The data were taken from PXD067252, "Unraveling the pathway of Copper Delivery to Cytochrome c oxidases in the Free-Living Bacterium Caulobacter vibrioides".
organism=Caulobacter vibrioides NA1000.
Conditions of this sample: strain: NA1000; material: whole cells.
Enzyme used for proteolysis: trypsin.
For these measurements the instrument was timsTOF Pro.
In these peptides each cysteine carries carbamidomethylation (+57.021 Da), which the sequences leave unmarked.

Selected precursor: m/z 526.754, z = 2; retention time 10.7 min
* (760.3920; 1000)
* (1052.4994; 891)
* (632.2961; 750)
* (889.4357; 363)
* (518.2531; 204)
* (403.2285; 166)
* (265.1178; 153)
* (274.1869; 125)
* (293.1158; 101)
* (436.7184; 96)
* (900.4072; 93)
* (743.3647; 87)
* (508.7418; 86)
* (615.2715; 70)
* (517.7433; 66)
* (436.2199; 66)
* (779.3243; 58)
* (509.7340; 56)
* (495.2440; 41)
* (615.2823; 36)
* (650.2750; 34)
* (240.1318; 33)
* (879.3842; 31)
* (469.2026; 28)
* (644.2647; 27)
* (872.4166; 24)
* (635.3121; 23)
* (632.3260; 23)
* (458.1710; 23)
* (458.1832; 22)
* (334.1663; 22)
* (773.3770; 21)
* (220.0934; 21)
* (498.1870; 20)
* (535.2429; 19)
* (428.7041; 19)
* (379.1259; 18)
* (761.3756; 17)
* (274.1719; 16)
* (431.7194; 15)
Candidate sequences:
* YEKNDEVR | 99%
Modified residues: none | Formula: C44H69N13O17 | Monoisotopic mass: 1051.4934 Da | Bond coverage: 6 of 7 | Protein's organism: Caulobacter vibrioides | Measured neutral mass: 1051.493 Da | Specificity: one end was not made by the enzyme | Order not fixed by the main ion series: V7-R8
Fragment ions: 760.3920 [y6]; 1052.4994 [parent]; 632.2961 [y5]; 889.4357 [y7]; 518.2531 [y4]; 403.2285 [y3]; 265.1178 [a2]; 274.1869 [y2]; 293.1158 [b2]; 743.3647 [y6-NH3]; 615.2715 [y5-NH3]; 517.7433 [parent-H2O^2+]; 436.2199 [y7-H2O^2+]; 779.3243 [b6]; 650.2750 [b5]; 872.4166 [y7-NH3]; 458.1832 [int NDEV]; 535.2429 [b4]